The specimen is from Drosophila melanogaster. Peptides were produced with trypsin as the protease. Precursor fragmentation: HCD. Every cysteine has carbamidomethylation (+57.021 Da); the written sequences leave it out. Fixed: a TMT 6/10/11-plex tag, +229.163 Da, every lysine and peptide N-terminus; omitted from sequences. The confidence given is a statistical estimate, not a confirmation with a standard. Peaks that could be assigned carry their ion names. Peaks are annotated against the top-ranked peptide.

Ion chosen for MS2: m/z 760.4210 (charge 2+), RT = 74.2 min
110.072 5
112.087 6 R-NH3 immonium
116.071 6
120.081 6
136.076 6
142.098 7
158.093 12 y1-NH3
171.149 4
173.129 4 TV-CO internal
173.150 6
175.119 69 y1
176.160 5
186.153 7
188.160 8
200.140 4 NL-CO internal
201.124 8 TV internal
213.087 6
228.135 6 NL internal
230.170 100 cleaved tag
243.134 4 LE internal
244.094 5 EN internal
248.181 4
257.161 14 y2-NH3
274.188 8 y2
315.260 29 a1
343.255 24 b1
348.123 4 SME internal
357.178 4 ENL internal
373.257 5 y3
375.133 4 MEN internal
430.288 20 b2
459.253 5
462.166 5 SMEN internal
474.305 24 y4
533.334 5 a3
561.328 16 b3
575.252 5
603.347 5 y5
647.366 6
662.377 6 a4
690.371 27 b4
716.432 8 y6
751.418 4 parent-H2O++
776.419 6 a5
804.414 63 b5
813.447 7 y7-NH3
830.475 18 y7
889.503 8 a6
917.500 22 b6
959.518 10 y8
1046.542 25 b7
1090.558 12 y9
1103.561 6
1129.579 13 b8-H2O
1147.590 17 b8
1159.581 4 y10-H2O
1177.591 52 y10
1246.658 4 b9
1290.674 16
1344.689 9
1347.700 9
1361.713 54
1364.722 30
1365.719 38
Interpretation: ISMENLETVVR
Assignment confidence: 99%
Elemental formula: C62[13C]4H115N16[15N]O21S; Monoisotopic mass: 1518.8279 Da; Mass error: -0.3 ppm; Explained intensity: 74%; Backbone bonds with an ion: 10 of 10; From protein: Large ribosomal subunit protein uL29m (mRpL47, Q8T3V6); Location: 132-142; Observed mass: 1518.827 Da; Order not shown by the fragments: none